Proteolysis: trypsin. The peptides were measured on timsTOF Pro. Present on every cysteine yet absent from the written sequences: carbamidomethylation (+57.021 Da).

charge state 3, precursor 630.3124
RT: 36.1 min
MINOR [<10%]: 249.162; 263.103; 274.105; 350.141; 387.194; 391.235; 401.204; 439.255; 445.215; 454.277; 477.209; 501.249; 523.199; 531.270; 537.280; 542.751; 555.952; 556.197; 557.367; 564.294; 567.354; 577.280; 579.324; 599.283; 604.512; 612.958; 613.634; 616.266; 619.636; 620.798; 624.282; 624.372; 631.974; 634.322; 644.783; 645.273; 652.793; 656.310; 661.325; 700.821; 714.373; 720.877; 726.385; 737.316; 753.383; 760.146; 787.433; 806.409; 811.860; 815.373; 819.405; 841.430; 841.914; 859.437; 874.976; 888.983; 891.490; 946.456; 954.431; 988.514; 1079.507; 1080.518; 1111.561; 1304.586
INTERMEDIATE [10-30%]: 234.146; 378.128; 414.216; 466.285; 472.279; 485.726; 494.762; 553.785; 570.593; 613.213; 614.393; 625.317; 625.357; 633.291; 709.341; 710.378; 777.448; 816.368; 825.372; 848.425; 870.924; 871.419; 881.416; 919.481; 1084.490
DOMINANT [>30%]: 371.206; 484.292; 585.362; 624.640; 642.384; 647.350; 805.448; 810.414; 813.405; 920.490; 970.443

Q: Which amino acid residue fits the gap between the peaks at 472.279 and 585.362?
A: The peaks are 113.083 apart, matching leucine or isoleucine (L/I) with residue mass 113.084.

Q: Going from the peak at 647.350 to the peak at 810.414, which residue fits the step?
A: Here the gap is 163.064, a match for tyrosine (Y) with its residue mass of 163.063.

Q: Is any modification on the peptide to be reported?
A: None to report.

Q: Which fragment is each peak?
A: 234.146 = y2, 371.206 = y3, 484.292 = y4, 647.350 = y5, 810.414 = y6, 970.443 = y7, 485.726 = y7++, 1084.490 = y8, 542.751 = y8++, 624.282 = y9++, 1304.586 = y10, 652.793 = y10++, 709.341 = y11++, 472.279 = b4, 585.362 = b5, 642.384 = b6, 805.448 = b7, 919.481 = b8, 1079.507 = b9, 466.285 = y4-H2O, 477.209 = y7-NH3++, 700.821 = y11-NH3++, 815.373 = y13-H2O++, 567.354 = b5-H2O, 624.372 = b6-H2O, 625.357 = b6-NH3, 787.433 = b7-H2O, 819.405 = b13-H2O++, 557.367 = a5, 614.393 = a6, 777.448 = a7, 891.490 = a8, 624.640 = prec-NH3+++, 401.204 = internal TELG, 414.216 = internal YIH, 501.249 = internal YIHS, 577.280 = internal YYIH, 1080.518 = b9 M+1

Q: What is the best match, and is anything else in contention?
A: KITELGYNCYYIHSK [99%]

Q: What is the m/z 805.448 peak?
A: mz=805.448; ion=b7; description=the first 7 residues (KITELGY), charge 1+

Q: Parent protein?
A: RNA helicase (XAT740_LOCUS59129, A0A816GGJ2, Adineta ricciae), residues 326 to 340; it is shared, with other genes numbering 11.

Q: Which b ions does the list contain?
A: b4, b5, b6, b7, b8 and b9.